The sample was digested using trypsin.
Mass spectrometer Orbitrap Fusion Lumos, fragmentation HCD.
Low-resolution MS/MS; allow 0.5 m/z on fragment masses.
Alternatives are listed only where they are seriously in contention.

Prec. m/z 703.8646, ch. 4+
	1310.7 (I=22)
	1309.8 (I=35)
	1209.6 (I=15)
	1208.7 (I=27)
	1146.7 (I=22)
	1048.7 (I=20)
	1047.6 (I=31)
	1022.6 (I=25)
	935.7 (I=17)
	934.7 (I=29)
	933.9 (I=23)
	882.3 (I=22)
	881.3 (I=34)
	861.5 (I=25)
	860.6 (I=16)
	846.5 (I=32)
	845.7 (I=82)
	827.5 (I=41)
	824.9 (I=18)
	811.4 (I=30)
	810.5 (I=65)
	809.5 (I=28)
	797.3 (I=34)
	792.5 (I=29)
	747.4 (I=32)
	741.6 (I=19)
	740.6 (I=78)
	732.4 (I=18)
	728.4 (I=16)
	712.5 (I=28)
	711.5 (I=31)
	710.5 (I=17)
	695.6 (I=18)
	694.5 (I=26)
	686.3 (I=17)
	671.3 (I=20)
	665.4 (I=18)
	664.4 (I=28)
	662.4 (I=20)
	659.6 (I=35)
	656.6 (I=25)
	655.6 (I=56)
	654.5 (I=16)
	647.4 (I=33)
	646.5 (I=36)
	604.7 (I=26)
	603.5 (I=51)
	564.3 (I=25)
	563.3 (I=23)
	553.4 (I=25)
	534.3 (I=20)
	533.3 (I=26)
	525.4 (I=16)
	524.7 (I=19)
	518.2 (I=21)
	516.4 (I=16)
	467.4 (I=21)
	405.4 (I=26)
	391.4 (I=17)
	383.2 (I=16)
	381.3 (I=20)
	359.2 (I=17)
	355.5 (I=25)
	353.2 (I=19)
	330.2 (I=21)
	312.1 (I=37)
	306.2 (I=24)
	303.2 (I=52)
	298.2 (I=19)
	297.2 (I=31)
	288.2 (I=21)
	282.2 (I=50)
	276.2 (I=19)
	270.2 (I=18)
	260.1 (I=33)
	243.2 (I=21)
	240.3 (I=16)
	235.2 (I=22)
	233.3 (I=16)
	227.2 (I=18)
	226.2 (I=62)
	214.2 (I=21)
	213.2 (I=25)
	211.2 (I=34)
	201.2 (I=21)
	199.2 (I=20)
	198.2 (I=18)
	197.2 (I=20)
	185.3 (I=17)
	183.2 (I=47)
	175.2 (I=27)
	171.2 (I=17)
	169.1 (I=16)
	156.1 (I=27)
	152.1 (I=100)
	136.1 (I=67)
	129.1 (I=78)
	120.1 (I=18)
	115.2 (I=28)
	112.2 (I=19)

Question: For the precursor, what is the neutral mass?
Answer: With 1.00728 as the proton mass, (m/z − 1.00728) × 4 = 2811.429 Da.

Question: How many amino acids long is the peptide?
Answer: The peptide has 26 residues.

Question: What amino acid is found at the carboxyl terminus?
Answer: R (arginine).

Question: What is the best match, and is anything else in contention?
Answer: QIYEHGVPQAPLAVTGETEKTGTMVR
Confidence: very strong
Next best: -

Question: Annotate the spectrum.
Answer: 136.1 -> Imm-Y, 175.2 -> y1, 282.2 -> y5++, 563.3 -> y5, 655.6 -> y12++, 664.4 -> y6, 671.3 -> b5, 728.4 -> b6, 740.6 -> y14++, 792.5 -> y7, 797.3 -> y15++, 809.5 -> b7-H2O, 827.5 -> b7, 845.7 -> y16++, 881.3 -> y17++, 1022.6 -> y9, 1208.7 -> y11, 1209.6 -> y11 isotope, 1309.8 -> y12, 1310.7 -> y12 isotope

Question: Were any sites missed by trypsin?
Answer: The enzyme failed to cut after K20, giving a count of 1.

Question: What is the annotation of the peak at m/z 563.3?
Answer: At m/z 563.3: y5, corresponding to the last 5 residues (GTMVR), charge 1+.

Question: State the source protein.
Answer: DNA gyrase subunit B (gyrB, P0AES7), residues 143 to 168.